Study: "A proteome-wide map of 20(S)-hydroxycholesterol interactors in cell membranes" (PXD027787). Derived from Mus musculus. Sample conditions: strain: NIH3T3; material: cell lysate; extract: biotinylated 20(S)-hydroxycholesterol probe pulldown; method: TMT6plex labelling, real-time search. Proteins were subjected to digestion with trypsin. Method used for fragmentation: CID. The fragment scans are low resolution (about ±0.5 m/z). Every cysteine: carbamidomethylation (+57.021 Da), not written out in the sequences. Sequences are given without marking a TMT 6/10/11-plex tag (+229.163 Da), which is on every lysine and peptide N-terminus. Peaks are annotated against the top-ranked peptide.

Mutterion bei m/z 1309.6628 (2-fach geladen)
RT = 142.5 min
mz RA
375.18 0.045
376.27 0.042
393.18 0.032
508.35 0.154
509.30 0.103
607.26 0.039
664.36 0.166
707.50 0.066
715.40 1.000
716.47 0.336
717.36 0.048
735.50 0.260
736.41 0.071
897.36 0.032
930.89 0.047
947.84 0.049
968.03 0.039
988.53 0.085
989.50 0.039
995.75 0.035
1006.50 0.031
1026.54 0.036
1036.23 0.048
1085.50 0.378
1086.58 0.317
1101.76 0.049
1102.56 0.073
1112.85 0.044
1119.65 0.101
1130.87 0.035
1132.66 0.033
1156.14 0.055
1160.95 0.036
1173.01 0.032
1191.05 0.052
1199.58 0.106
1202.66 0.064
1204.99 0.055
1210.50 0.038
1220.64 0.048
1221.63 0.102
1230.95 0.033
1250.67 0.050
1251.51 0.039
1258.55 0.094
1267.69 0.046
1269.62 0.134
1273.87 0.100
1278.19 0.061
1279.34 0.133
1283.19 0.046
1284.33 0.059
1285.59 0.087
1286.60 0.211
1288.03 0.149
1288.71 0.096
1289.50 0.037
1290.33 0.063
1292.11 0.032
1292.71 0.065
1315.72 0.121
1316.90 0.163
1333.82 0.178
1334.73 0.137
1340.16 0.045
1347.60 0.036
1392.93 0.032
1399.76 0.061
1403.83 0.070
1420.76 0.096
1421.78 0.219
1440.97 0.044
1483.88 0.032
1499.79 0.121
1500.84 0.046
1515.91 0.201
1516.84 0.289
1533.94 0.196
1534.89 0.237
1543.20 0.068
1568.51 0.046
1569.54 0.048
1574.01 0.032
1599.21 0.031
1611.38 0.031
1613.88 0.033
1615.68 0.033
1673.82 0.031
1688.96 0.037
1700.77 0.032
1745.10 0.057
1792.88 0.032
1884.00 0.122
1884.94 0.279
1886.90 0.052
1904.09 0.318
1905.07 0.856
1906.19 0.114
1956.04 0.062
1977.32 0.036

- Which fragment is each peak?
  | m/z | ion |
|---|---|
| 375.18 | y3 |
| 715.40 | y6 |
| 1085.50 | y10 |
| 1285.59 | y12 |
| 1499.79 | y14 |
| 1884.00 | y18 |
| 393.18 | b1 |
| 508.35 | b2 |
| 607.26 | b3 |
| 664.36 | b4 |
| 735.50 | b5 |
| 1119.65 | b9 |
| 1220.64 | b10 |
| 1333.82 | b11 |
| 1420.76 | b12 |
| 1533.94 | b13 |
| 1904.09 | b17 |
| 1267.69 | y12-H2O |
| 1101.76 | b9-H2O |
| 1202.66 | b10-H2O |
| 1315.72 | b11-H2O |
| 1515.91 | b13-H2O |
| 1516.84 | b13-NH3 |
| 707.50 | a5 |
| 988.53 | y9 or b8-H2O |
| 716.47 | y6 M+1 |
| 736.41 | b5 M+1 |
| 1086.58 | y10 M+1 |
| 1334.73 | b11 M+1 |
| 1500.84 | y14 M+1 |

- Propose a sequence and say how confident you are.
  YDVGAPSSITISLPGTDPQDAER
Confidence: near certain
Other candidates: none close

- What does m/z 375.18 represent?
  You are looking at y3 at m/z 375.18, which corresponds to the last 3 residues (AER), charge 1+.

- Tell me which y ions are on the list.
  y3, y6, y10, y12, y14 and y18.

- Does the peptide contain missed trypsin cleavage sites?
  No site was missed.